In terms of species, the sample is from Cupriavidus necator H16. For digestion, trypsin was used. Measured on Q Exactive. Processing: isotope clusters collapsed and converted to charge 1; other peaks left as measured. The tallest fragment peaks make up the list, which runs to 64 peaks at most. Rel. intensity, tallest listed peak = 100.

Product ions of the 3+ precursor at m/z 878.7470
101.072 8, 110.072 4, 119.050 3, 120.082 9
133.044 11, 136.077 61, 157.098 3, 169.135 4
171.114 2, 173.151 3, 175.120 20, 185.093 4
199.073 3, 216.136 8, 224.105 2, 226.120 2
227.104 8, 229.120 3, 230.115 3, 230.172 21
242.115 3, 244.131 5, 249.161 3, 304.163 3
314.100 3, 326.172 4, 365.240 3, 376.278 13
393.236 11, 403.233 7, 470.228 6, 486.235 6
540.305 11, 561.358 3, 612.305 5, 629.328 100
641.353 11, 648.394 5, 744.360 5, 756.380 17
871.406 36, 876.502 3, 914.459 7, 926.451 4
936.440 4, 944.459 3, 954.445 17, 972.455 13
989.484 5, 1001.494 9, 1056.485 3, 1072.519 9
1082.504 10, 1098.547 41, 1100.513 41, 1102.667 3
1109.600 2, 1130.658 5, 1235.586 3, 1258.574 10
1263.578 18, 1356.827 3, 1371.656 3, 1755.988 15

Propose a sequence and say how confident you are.
[TMT6plex]-YFTDDTQYLC[Carbamidomethyl]PSGLDPEVER (prob. 0.99)

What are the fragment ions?
m/z 629.328: y5+
m/z 136.077: imm. Y
m/z 1100.513: b7+
m/z 1098.547: y10+
m/z 871.406: b5+
m/z 230.172: intact tag
m/z 175.120: y1+
m/z 1263.578: b8+
m/z 756.380: b4+
m/z 954.445: b6-H2O+
m/z 972.455: b6+
m/z 133.044: imm. C(cam)
m/z 540.305: b2+
m/z 641.353: b3+
m/z 393.236: b1+
m/z 1082.504: b7-H2O+
m/z 1258.574: y11+
m/z 1001.494: y9+
m/z 120.082: imm. F
m/z 1072.519: a7+
m/z 101.072: imm. Q
m/z 227.104: int PE
m/z 403.233: y3+
m/z 914.459: y8+
m/z 470.228: int PSGLD
m/z 744.360: y6+
m/z 612.305: y5-NH3+
m/z 185.093: int PS
m/z 326.172: int LDP
m/z 157.098: int PS-CO
m/z 230.115: int TQ
m/z 242.115: int PSG
m/z 1371.656: y12+
m/z 1235.586: a8+
m/z 365.240: a1+
m/z 944.459: a6+
m/z 229.120: int LD
m/z 304.163: y2+
m/z 171.114: int GL
m/z 224.105: int PSG-H2O

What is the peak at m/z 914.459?
The annotation at m/z 914.459 is y8+, which stands for the last 8 residues (GLDPEVER), charge 1+.

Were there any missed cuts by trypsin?
It has none.

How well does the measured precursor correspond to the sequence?
The m/z should be 878.7459 in theory, so the error is +1.3 ppm.

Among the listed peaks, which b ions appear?
b1, b2, b3, b4, b5, b6, b7 and b8.